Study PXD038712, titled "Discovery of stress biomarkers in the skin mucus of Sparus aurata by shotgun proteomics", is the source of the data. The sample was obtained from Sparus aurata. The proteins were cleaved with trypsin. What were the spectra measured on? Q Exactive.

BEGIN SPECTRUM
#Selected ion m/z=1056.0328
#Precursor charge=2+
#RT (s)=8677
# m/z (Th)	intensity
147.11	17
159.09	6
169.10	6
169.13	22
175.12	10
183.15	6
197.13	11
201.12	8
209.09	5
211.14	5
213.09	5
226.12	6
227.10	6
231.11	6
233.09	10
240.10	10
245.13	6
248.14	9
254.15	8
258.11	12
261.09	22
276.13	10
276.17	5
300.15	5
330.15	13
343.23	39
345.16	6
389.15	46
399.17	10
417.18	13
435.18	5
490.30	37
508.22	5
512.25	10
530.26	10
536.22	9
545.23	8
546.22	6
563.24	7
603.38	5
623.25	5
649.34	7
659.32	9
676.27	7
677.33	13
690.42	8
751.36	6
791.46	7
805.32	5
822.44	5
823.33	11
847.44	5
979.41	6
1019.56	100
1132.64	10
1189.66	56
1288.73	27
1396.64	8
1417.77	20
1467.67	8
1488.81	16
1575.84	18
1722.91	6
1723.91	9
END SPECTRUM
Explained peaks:
m/z 147.11: y1
m/z 343.23: y3
m/z 490.30: y4
m/z 603.38: y5
m/z 690.42: y6
m/z 791.46: y7
m/z 1019.56: y9
m/z 1132.64: y10
m/z 1189.66: y11
m/z 1288.73: y12
m/z 1417.77: y13
m/z 1488.81: y14
m/z 1575.84: y15
m/z 1722.91: y16
m/z 261.09: b2
m/z 389.15: b3
m/z 536.22: b4
m/z 623.25: b5
m/z 823.33: b7
m/z 979.41: b9
m/z 676.27: b6-H2O
m/z 805.32: b7-H2O
m/z 233.09: a2
m/z 508.22: a4
m/z 169.13: internal-PV-CO
m/z 183.15: internal-IP-CO
m/z 197.13: internal-PV
m/z 201.12: internal-SI
m/z 211.14: internal-IP
m/z 240.10: internal-EQ-H2O
m/z 245.13: internal-FP
m/z 248.14: internal-QF-CO
m/z 258.11: internal-EQ
m/z 276.13: internal-QF
m/z 300.15: internal-AEV
m/z 330.15: internal-PMT
m/z 417.18: internal-PMTS
m/z 435.18: internal-FSAE
m/z 530.26: internal-PMTSI
m/z 677.33: internal-PMTSIF
m/z 1723.91: y16 13C
Peptide: MEQFSAEVGIPMTSIFPVK
Assignment confidence: 99%
Modified residues: none
Molecular formula: C96H151N21O28S2
Monoisotopic mass: 2110.0479 Da
Precursor error: +1.5 ppm
Matched intensity: 81%
Bond coverage: 15 of 18
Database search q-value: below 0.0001
Residues the ladder does not order: M1-E2, P11-M12, P17-V18